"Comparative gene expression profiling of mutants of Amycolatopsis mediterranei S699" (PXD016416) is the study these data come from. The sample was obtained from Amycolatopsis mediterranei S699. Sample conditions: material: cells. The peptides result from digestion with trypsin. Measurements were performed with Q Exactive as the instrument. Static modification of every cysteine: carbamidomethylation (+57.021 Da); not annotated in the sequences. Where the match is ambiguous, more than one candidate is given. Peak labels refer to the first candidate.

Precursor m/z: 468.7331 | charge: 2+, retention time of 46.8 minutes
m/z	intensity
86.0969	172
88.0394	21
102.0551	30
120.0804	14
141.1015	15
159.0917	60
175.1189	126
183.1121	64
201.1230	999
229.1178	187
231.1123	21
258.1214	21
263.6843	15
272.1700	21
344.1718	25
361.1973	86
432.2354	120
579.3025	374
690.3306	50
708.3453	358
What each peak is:
- 175.1189: y1 +R
- 361.1973: y2 +W
- 432.2354: y3 +A
- 579.3025: y4 +F
- 708.3453: y5 +E
- 229.1178: b2 +DL
- 344.1718: y2-NH3
- 690.3306: y5-H2O
- 88.0394: a1
- 201.1230: a2
- 258.1214: int(AW)
- 86.0969: immonium L/I
- 102.0551: immonium E
- 120.0804: immonium F
- 159.0917: immonium W
Best hit: DLEFAWR
Estimated probability: 0.99
PTMs: none
Formula: C44H61N11O12
Mass error: +1.6 ppm
Intensity explained: 95%
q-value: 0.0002
Taxon: Amycolatopsis mediterranei
Precursor neutral mass: 935.452 Da